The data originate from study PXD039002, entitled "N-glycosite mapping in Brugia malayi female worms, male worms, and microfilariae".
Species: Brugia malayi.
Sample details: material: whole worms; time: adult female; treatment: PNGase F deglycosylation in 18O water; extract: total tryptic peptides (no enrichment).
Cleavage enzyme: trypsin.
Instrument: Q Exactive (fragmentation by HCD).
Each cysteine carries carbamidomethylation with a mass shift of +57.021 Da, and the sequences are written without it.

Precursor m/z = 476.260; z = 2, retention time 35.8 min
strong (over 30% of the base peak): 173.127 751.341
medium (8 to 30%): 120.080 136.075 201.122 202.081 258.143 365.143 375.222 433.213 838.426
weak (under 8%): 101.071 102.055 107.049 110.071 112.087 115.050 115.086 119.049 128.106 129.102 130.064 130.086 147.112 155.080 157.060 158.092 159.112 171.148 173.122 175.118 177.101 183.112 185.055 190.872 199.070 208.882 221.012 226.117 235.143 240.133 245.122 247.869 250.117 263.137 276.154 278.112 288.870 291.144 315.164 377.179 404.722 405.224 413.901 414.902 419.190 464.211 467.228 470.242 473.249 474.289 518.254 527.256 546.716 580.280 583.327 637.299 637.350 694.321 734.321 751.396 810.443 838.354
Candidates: {"ISNYVVEK": "99%"}
Molecular formula: C43H70N10O14
Calculated monoisotopic mass: 950.5073 Da
Cleavages seen: 7 of 7
Source protein: non-specific serine/threonine protein kinase (bma-unc-22, A0A0K0JSP5)
Protein positions: 5358-5365
Stretches of unproven order: none
Peak identities:
m/z 102.055: imm(E)
m/z 129.102: y1-18
m/z 130.086: y1-17
m/z 136.075: imm(Y)
m/z 147.112: y1
m/z 173.127: a2
m/z 183.112: b2-18
m/z 201.122: b2
m/z 202.081: internal SN
m/z 235.143: internal YV-28
m/z 250.117: internal NY-28
m/z 258.143: y2-18
m/z 263.137: internal YV
m/z 276.154: y2
m/z 278.112: internal NY
m/z 315.164: b3
m/z 365.143: internal SNY
m/z 375.222: y3
m/z 377.179: internal NYV
m/z 464.211: internal SNYV
m/z 474.289: y4
m/z 637.350: y5
m/z 751.396: y6
m/z 838.426: y7